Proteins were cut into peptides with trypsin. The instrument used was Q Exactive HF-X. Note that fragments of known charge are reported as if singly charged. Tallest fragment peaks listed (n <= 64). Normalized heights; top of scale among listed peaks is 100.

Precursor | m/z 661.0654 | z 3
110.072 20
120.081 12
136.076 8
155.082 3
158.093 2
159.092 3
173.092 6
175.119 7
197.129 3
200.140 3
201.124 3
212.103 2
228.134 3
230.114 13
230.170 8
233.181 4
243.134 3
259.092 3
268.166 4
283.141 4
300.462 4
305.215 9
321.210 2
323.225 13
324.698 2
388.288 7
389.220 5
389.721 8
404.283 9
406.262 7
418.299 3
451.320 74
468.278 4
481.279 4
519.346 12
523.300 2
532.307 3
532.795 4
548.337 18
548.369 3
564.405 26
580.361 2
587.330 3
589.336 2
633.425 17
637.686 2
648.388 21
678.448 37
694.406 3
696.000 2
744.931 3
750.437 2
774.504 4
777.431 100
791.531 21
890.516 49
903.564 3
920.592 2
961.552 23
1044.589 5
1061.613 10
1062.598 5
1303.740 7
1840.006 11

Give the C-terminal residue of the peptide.
Lysine [K].

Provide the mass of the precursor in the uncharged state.
A neutral mass of 1980.174 Da follows from (m/z − 1.00728) × 3.

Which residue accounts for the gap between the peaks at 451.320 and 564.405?
The separation is 113.085, consistent with leucine or isoleucine (L/I) at residue mass 113.084.

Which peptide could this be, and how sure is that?
#1 [TMTpro]-TIEELATQLNLK[TMTpro] - high, 99%

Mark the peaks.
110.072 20 ?
120.081 12 ?
136.076 8 ?
155.082 3 int. AT-H2O
158.093 2 ?
159.092 3 ?
173.092 6 int. AT
175.119 7 ?
197.129 3 ?
200.140 3 int. LN-CO
201.124 3 ?
212.103 2 int. TQ-H2O
228.134 3 int. LN
230.114 13 int. TQ
230.170 8 ?
233.181 4 ?
243.134 3 int. IE
259.092 3 int. EE
268.166 4 ?
283.141 4 ?
300.462 4 ?
305.215 9 whole tag
321.210 2 ?
323.225 13 ?
324.698 2 ?
388.288 7 ?
389.220 5 ?
389.721 8 ?
404.283 9 ?
406.262 7 b1
418.299 3 ?
451.320 74 y1
468.278 4 ?
481.279 4 ?
519.346 12 b2
523.300 2 ?
532.307 3 ?
532.795 4 ?
548.337 18 ?
548.369 3 ?
564.405 26 y2
580.361 2 ?
587.330 3 ?
589.336 2 ?
633.425 17 ?
637.686 2 ?
648.388 21 b3
678.448 37 y3
694.406 3 ?
696.000 2 ?
744.931 3 ?
750.437 2 ?
774.504 4 y4-NH3
777.431 100 b4
791.531 21 y4
890.516 49 b5
903.564 3 ?
920.592 2 ?
961.552 23 b6
1044.589 5 b7-H2O
1061.613 10 ?
1062.598 5 b7
1303.740 7 b9
1840.006 11 ?

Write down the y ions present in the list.
y1, y2, y3 and y4.

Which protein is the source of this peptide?
Homeobox protein cut-like (CUX1, A0A9F2NPE1), residues 1280 to 1291.

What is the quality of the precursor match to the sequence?
Compared with the calculated m/z (661.0657), the error amounts to -0.4 ppm.

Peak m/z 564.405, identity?
For m/z 564.405, the assignment is y2: the last 2 residues (LK), charge 1+.